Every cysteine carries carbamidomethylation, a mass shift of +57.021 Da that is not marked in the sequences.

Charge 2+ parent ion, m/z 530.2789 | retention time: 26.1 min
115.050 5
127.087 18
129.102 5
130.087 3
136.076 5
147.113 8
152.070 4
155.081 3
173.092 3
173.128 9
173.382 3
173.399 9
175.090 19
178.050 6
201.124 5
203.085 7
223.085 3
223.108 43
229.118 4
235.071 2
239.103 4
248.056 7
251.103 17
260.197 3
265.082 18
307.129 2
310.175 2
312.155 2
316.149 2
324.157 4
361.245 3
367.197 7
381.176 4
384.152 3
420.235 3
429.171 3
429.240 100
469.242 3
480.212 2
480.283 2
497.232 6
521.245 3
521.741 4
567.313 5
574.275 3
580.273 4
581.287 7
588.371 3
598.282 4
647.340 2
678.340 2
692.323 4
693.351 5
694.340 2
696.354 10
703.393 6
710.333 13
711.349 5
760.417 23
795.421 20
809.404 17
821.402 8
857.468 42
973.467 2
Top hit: AMPGDNITIK
Match probability: 99%
PTMs: none
Formula: C45H78N12O15S
Calculated mass: 1058.5430 Da
Mass error: +0.2 ppm
Explained intensity: 43%
Backbone bonds with an ion: 7 of 9
Protein: Elongation factor Tu (tuf, A0A0D8FWX0)
Taxon: Ferrimicrobium acidiphilum
Cleavage: one end was not made by the enzyme
Assignments: {"y1-H2O": 129.102, "y1-NH3": 130.087, "y1": 147.113, "a2": 175.090, "b2": 203.085, "y2": 260.197, "y3": 361.245, "PGDN internal": 384.152, "y8-H2O++": 420.235, "y8++": 429.240, "PGDNI internal": 497.232, "y5": 588.371, "PGDNIT internal": 598.282, "y6": 703.393, "y7": 760.417, "y8": 857.468}

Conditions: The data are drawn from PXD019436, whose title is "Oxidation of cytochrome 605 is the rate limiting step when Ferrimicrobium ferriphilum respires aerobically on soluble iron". The sample derives from Ferrimicrobium acidiphilum DSM 19497. The sample: run type: fraction series; strain: DSM 19497; material: cells; fraction: basic reverse phase fraction 06. The digesting enzyme was trypsin. Tandem mass spectra were obtained on Orbitrap Fusion by means of HCD fragmentation.